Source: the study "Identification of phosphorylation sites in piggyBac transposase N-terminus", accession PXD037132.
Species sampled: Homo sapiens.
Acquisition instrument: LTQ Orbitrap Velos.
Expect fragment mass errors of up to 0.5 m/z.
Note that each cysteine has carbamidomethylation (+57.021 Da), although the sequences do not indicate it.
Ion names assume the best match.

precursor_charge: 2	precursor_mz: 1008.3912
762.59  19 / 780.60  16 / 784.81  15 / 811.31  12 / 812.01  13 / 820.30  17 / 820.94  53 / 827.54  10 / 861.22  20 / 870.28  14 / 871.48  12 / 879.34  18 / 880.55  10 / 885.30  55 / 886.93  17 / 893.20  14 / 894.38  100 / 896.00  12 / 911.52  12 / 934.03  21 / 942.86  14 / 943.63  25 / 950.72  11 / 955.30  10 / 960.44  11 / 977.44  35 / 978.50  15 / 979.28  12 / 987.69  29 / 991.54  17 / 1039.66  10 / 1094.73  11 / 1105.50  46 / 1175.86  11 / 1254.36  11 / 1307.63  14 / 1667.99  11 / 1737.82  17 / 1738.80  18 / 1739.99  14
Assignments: b7-H3PO4 = 780.60; b8-H3PO4 = 879.34; y8 = 911.52; b8 = 977.44; b8 M+1 = 978.50; y9 = 1039.66; b10-H3PO4 = 1094.73; b9 = 1105.50; b11 = 1307.63; b15 = 1737.82; b15 M+1 = 1738.80
Candidates:
  DHVS[Phospho]EDDVQSDTEEAFI - high, 99%
Mods: phosphorylation on S4; Formula: C80H119N20O39P; Bond coverage: 4 of 16; Observed mass: 2014.768 Da; Stretches of unproven order: D1-V8, S10-D11, T12-A15, F16-I17